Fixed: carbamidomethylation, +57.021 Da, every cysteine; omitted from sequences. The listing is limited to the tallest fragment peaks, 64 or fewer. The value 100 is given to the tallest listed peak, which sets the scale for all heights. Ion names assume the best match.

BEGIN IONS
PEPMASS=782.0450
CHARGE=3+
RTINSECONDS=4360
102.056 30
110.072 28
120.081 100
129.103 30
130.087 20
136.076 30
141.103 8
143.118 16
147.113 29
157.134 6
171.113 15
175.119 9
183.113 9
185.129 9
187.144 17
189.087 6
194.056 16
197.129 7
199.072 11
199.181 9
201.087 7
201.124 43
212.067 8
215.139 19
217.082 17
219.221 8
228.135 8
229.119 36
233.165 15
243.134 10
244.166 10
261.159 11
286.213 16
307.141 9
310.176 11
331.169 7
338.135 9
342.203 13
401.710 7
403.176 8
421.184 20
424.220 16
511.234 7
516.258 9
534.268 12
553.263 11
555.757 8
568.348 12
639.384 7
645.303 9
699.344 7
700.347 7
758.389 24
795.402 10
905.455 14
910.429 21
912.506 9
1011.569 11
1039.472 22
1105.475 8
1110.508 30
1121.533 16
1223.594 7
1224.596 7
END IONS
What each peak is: 147.113 y1+ +K | 310.176 y2+ +Y | 424.220 y3+ +N | 553.263 y4+ +E | 795.402 y5+ +K[+114.0429] | 910.429 y6+ +D | 1039.472 y7+ +E | 1110.508 y8+ +A | 555.757 y8++ | 1223.594 y9+ +L | 403.176 b2+ +K[+114.0429]C | 516.258 b3+ +L | 645.303 b4+ +E | 758.389 b5+ +L | 905.455 b6+ +F | 1121.533 b8+ +SE | 129.103 y1-H2O+ | 130.087 y1-NH3+ | 511.234 y7-H2O++ | 157.134 internal LA-CO | 185.129 internal LA | 189.087 internal SE-CO | 199.072 internal SE-H2O | 201.087 internal AE | 215.139 internal LE-CO | 217.082 internal SE | 233.165 internal LF-CO | 243.134 internal LE | 261.159 internal LF | 102.056 imm(E) | 120.081 imm(F) | 136.076 imm(Y) | 1224.596 y9+ 13C
What it could be:
#1 K[+114.0429]CLELFSELAEDK[+114.0429]ENYK - probable, 90%
Mods: a diglycine remnant of ubiquitin on K1 and a diglycine remnant of ubiquitin on K13; Chemical formula: C101H158N26O36S; Calculated monoisotopic mass: 2343.1053 Da; Explained intensity: 59%; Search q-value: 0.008; Protein's organism: Homo sapiens; Order taken from the database: K1-C2, S7-E8

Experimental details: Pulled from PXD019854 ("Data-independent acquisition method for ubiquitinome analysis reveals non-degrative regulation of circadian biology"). The material is from Homo sapiens. Recorded for this sample: strain: U2OS; material: cells; treatment: MG132 (proteasome inhibitor); dose: 10 µM; time: 4 h; medium: DMEM with 10% fetal bovine serum; extract: diGly (K-ε-GG) antibody enrichment; fraction: pool P1. Proteolysis: trypsin. Acquired on Q Exactive with HCD.